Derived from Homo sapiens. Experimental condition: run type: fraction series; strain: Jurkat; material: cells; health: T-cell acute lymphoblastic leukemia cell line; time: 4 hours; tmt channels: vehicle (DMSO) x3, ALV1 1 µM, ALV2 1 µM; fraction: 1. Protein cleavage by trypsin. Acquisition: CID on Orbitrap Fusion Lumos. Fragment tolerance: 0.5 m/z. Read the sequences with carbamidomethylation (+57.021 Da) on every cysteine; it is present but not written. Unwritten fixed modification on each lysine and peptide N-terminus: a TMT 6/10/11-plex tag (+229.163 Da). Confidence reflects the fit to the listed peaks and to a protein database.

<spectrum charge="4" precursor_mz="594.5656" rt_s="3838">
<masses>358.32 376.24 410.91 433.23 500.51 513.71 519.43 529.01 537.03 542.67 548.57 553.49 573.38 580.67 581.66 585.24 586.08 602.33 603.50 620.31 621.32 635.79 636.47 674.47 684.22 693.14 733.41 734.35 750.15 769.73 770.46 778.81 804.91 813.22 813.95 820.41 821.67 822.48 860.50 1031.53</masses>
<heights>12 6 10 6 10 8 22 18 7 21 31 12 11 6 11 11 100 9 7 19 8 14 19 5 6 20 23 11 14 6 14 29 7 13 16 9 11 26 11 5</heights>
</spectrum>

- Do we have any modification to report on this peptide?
  Negative.

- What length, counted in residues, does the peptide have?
  A total of 17 residues.

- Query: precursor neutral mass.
  That works out to 2374.233 Da: (m/z − 1.00728) × 4.

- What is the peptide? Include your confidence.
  {"TGMTLSGNNTICFHHVK": "very high, 99%"}

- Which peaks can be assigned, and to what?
  586.08 (y13³⁺) | 548.57 (y12³⁺) | 778.81 (y11²⁺) | 733.41 (b5) | 519.43 (b3 or y11³⁺) | 693.14 (y9²⁺) | 620.31 (b4) | 529.01 (y6²⁺) | 813.95 (b13²⁺) | 750.15 (y10²⁺) | 635.79 (y8²⁺) | 553.49 (b9²⁺) | 734.35 (b5 iso1) | 410.91 (b6²⁺) | 500.51 (y10³⁺) | 602.33 (b4-H2O) | 820.41 (b6) | 621.32 (b4 iso1) | 804.91 (b13-H2O²⁺) | 376.24 (y1)

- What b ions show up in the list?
  b4, b5, b6, b9 and b13.

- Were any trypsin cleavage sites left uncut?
  Zero.

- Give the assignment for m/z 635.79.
  At m/z 635.79 the ion is y8²⁺, which denotes the last 8 residues (TICFHHVK), charge 2+.

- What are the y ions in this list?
  y1, y6, y8, y9, y10, y11, y12 and y13.